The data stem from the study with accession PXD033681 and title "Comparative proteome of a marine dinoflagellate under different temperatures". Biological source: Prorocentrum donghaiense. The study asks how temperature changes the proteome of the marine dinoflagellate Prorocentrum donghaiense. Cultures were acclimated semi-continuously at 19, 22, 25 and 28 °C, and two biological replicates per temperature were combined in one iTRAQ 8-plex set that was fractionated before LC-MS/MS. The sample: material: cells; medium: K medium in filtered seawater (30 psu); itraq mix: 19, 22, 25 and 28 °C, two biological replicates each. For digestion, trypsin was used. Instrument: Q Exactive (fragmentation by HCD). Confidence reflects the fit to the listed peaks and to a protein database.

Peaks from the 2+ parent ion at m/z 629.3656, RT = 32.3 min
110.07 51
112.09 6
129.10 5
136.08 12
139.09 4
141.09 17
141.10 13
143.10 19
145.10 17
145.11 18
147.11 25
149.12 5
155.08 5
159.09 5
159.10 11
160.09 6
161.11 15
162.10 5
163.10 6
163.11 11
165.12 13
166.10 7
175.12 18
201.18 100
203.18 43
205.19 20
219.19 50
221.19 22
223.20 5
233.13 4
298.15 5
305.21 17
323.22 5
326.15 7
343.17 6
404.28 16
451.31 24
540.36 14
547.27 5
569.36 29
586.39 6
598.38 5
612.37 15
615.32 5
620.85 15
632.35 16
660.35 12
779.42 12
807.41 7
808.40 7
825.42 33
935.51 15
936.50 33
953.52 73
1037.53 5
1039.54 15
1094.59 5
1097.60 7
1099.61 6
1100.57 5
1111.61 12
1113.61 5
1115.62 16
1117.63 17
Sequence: RGEFGIFK[iTRAQ8plex]
Probability correct: 45%
Ion assignments: 112.09 immonium R-NH3, 326.15 b3-NH3+, 343.17 b3+, 451.31 y1+, 547.27 b5+, 598.38 y2+, 620.85 precursor-NH3++, 660.35 b6+, 779.42 a7+, 807.41 b7+